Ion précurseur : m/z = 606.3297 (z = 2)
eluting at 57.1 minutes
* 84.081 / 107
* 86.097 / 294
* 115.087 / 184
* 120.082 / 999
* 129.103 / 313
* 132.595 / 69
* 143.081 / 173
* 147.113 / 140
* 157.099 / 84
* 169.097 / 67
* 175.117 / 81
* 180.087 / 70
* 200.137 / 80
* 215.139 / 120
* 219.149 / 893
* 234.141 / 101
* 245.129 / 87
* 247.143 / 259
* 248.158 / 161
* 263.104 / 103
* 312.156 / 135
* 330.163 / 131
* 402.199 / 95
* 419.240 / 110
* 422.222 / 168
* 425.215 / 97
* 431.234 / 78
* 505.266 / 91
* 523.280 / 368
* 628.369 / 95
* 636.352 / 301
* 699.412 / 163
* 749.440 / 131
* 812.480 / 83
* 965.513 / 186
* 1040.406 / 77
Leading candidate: VFDTLITSTSK
How sure: very strong, 99%
Monoisotopic mass: 1210.6445 Da; Precursor mass error: +0.3 ppm; Intensity explained: 72%; Bonds covered: 7 of 10; Organism: Streptococcus pneumoniae; Precursor neutral mass: 1210.645 Da; Order not fixed by the main ion series: V1-F2, D3-T4, S8-T9
Peak labels:
* 84.081 / 107 [Imm-K-NH3]
* 86.097 / 294 [Imm-L/I]
* 115.087 / 184 [none]
* 120.082 / 999 [Imm-F]
* 129.103 / 313 [y1-H2O]
* 132.595 / 69 [none]
* 143.081 / 173 [none]
* 147.113 / 140 [y1]
* 157.099 / 84 [none]
* 169.097 / 67 [none]
* 175.117 / 81 [none]
* 180.087 / 70 [none]
* 200.137 / 80 [none]
* 215.139 / 120 [TL internal]
* 219.149 / 893 [a2]
* 234.141 / 101 [y2]
* 245.129 / 87 [none]
* 247.143 / 259 [b2]
* 248.158 / 161 [none]
* 263.104 / 103 [FD internal]
* 312.156 / 135 [DTL-H2O internal]
* 330.163 / 131 [DTL internal]
* 402.199 / 95 [none]
* 419.240 / 110 [none]
* 422.222 / 168 [y4]
* 425.215 / 97 [none]
* 431.234 / 78 [none]
* 505.266 / 91 [y5-H2O]
* 523.280 / 368 [y5]
* 628.369 / 95 [none]
* 636.352 / 301 [y6]
* 699.412 / 163 [none]
* 749.440 / 131 [y7]
* 812.480 / 83 [none]
* 965.513 / 186 [y9]
* 1040.406 / 77 [none]

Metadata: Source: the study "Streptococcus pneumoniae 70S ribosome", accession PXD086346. Derived from Streptococcus pneumoniae TIGR4. Conditions of this sample: strain: TIGR4; material: purified 70S ribosome; genotype: wild type; extract: in-gel trypsin digest, three gel slices. The protease used was trypsin. The instrument in this experiment was Q Exactive HF.